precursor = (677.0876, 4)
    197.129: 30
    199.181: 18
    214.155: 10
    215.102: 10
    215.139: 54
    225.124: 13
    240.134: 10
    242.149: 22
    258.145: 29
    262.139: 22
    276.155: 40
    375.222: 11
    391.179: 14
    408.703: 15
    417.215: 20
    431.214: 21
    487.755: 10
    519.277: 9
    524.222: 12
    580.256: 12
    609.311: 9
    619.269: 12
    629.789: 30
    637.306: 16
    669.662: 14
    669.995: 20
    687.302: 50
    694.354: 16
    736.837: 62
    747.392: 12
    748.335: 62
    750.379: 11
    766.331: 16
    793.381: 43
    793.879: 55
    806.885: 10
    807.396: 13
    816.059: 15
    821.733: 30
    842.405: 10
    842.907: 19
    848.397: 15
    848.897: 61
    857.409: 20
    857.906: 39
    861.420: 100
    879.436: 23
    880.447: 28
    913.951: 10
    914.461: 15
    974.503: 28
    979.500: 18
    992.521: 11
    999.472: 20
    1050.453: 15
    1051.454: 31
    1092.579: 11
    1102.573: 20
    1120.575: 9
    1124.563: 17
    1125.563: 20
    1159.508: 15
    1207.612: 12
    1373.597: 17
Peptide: ELSANHNILQIVDVC[+57.0215]HDVEKDEK (0.99)
Mods: carbamidomethylation on C15; Elemental formula: C114H185N33O41S; Bonds covered: 13 of 22; Protein match: Probable ATP-dependent RNA helicase DDX5 (DDX5, P17844); Position in protein: 306-328; Observed mass: 2704.321 Da; Residues the ladder does not order: E1-L2, S3-I8, H16-D17, V18-E19, E22-K23
Explained peaks: 214.155 (int LQ-CO), 215.102 (int VD), 215.139 (a2), 225.124 (b2-H2O), 242.149 (int LQ), 258.145 (y2-H2O), 276.155 (y2), 391.179 (y3), 431.214 (b8-H2O 2+), 487.755 (b9-H2O 2+), 519.277 (y4), 580.256 (y9 2+), 629.789 (y10 2+), 687.302 (y11 2+), 736.837 (y12 2+), 747.392 (y6), 748.335 (b7-H2O), 793.381 (y13 2+), 793.879 (y13 2+ 13C), 821.733 (y21 3+), 848.397 (y14-H2O 2+), 848.897 (y14-NH3 2+), 857.409 (y14 2+), 857.906 (y14 2+ 13C), 861.420 (b8-H2O), 879.436 (b8), 913.951 (y15 2+), 914.461 (y15 2+ 13C), 974.503 (b9-H2O), 992.521 (b9), 999.472 (y8), 1092.579 (a10), 1102.573 (b10-H2O), 1120.575 (b10), 1159.508 (y9), 1373.597 (y11)

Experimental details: Sample source (organism): Homo sapiens. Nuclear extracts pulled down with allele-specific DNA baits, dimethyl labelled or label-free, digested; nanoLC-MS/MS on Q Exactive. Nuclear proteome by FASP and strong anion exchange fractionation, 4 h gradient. The peptide ions were fragmented by HCD.